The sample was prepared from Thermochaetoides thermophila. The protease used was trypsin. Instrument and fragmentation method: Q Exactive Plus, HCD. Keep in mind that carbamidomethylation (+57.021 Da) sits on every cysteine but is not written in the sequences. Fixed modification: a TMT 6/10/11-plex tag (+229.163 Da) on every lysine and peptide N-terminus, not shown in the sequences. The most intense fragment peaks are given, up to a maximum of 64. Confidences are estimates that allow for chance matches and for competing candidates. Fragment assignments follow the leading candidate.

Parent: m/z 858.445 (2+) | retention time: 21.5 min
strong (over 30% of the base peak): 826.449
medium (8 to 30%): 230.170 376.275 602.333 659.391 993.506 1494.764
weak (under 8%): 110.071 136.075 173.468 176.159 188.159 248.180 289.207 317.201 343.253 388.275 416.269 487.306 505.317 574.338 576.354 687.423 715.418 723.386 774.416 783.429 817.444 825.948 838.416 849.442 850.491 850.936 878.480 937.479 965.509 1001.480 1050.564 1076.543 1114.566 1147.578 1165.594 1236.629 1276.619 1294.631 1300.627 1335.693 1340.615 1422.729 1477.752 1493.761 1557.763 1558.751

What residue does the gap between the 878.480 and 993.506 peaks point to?
gap=115.026; residue=aspartate (D); residue mass=115.027

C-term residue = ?
Lysine, i.e. K.

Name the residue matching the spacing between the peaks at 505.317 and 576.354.
It works out to 71.037, which fits alanine (A) (residue mass 71.037).

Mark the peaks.
376.275,y1 +K
505.317,y2 +E
576.354,y3 +A
723.386,y4 +M(+15.99)
838.416,y5 +D
1001.480,y6 +Y
1114.566,y7 +I
1300.627,y9 +AD
317.201,b1 +S
416.269,b2 +V
487.306,b3 +A
602.333,b4 +D
715.418,b5 +I
878.480,b6 +Y
993.506,b7 +D
1340.615,b10 +M(+15.99)AE
659.391,y4-CH4SO
774.416,y5-CH4SO
937.479,y6-CH4SO
1050.564,y7-CH4SO
1165.594,y8-CH4SO
1236.629,y9-CH4SO
1335.693,y10-CH4SO
1076.543,b8-CH4SO
1147.578,b9-CH4SO
1276.619,b10-CH4SO
289.207,a1
388.275,a2
574.338,a4
687.423,a5
965.509,a7
826.449,prec-CH4SO++
849.442,prec-H2O++
136.075,Imm-Y
230.170,whole tag

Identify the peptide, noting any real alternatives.
1) SVADIYDM(+15.99)AEK (99%)

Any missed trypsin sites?
There are none.

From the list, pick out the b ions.
b1, b2, b3, b4, b5, b6, b7 and b10.

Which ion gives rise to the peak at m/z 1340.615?
Ion: b10. m/z: 1340.615. Corresponds to the first 10 residues (SVADIYDMAE), charge 1+.

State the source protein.
Methyltransferase-like protein (CTHT_0058360, G0SCT5, Chaetomium thermophilum), residues 275 to 285.